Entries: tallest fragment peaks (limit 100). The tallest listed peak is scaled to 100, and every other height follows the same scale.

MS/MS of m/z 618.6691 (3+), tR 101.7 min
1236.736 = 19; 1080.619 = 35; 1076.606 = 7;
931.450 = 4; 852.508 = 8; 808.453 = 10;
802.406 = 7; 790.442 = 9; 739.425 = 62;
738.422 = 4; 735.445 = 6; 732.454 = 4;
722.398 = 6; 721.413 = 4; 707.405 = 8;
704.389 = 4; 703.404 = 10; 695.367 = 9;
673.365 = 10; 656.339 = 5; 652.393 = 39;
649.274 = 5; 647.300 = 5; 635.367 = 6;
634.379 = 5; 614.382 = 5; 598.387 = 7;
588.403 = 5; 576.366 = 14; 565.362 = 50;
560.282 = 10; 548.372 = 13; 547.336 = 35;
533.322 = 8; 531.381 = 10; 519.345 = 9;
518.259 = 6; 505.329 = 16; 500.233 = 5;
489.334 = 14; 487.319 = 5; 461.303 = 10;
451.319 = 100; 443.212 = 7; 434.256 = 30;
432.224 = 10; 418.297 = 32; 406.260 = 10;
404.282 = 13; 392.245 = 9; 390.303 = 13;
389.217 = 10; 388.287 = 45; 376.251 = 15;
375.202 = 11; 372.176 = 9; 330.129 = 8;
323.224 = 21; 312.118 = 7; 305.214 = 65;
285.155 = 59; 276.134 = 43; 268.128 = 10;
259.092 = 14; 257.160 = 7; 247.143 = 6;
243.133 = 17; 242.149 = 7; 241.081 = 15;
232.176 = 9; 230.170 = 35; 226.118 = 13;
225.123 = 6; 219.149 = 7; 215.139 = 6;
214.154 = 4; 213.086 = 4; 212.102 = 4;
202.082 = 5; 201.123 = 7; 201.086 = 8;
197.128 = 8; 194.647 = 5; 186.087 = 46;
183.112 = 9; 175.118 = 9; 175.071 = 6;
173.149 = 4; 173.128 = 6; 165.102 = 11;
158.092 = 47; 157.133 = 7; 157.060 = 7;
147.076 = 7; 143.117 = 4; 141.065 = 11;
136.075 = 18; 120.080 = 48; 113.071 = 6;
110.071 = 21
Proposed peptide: NAVFQLEEALSSNK(+304.21) (confidence 0.99)
Mods: a TMTpro tag on K14
Elemental formula: C75[13C]7H133N19[15N]2O27
Calculated mass: 1852.9855 Da
Bond coverage: 12 of 13
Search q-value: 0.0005
Residues whose order the peaks leave open: N1-A2
Fragment assignments: {"y1": 451.319, "y2": 565.362, "y3": 652.393, "y4": 739.425, "y5": 852.508, "b2": 186.087, "b3": 285.155, "b4": 432.224, "b5": 560.282, "b6": 673.365, "b7": 802.406, "b8": 931.450, "y3-H2O": 634.379, "y3-NH3": 635.367, "y4-H2O": 721.413, "y4-NH3": 722.398, "b3-NH3": 268.128, "b6-NH3": 656.339, "a2": 158.092, "a3": 257.160, "internal-EEA-H2O": 312.118, "internal-EEA": 330.129, "internal-LEE": 372.176, "internal-VFQ": 375.202, "internal-FQL": 389.217, "internal-LEEA": 443.212, "internal-QLEE": 500.233, "internal-FQLE": 518.259, "Imm-F": 120.080, "whole tag": 305.214}

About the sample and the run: Species sampled: Mus musculus. Experimental condition: material: chondrocytes; extract: total protein (unenriched); fraction: 11. Proteins were subjected to digestion with trypsin. For these measurements the instrument was Orbitrap Fusion Lumos.